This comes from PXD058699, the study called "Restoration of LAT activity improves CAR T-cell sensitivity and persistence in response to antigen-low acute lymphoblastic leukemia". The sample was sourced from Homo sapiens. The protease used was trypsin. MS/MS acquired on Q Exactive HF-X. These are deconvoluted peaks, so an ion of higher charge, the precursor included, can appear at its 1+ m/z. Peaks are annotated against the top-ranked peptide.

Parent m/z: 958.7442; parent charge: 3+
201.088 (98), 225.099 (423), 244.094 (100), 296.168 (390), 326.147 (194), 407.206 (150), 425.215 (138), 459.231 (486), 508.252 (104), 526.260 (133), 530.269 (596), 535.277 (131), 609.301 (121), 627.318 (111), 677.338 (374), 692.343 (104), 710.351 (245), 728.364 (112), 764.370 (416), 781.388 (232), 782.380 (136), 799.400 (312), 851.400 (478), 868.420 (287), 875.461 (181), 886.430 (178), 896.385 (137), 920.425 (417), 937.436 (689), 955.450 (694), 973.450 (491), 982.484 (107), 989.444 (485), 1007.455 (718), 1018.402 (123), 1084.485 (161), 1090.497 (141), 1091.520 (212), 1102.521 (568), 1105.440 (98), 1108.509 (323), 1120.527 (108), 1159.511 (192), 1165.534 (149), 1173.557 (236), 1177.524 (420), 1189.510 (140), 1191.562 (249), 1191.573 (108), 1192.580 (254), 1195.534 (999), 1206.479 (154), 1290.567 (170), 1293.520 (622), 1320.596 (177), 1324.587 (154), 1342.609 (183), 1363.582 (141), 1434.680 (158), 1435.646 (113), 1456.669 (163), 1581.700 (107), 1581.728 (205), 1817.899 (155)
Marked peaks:
ion	m/z
y2 +DR(+6.02)	296.168
y3 +Y	459.231
y4 +A	530.269
y5 +F	677.338
y6 +S	764.370
y7 +S	851.400
y8 +S(+79.97)	1018.402
y9 +S	1105.440
y10 +T	1206.479
y11 +S	1293.520
b2 +SH	225.099
b3 +T	326.147
b4 +V	425.215
b5 +T	526.260
b6 +T	627.318
b7 +T	728.364
b8 +A	799.400
b9 +S	886.430
b10 +S	973.450
b11 +F	1120.527
b12 +A	1191.562
b13 +E	1320.596
b15 +NF	1581.728
y8-H3PO4	920.425
y9-H3PO4	1007.455
y10-H3PO4	1108.509
y11-H3PO4	1195.534
y12-H3PO4	1342.609
y13-H3PO4	1456.669
y18-H3PO4++	989.444
b4-H2O	407.206
b5-H2O	508.252
b6-H2O	609.301
b7-H2O	710.351
b8-H2O	781.388
b9-H2O	868.420
b10-H2O	955.450
b11-H2O	1102.521
b12-H2O	1173.557
b23-H3PO4++	1159.511
internal-AE	201.088
internal-EN	244.094
First choice: SHTVTTTASSFAENFSTSS(+79.97)SSFAYDR(+6.02), fairly confident, 95%
Modified residues: phosphorylation on S19 and a heavy SILAC label on R26; Molecular formula: C113[13C]6H175N32O49P; Error: -0.6 ppm; Bond coverage: 22 of 25; Protein's organism: Homo sapiens; Precursor neutral mass: 2873.211 Da; Order not fixed by the main ion series: S1-H2, N14-F15, D25-R26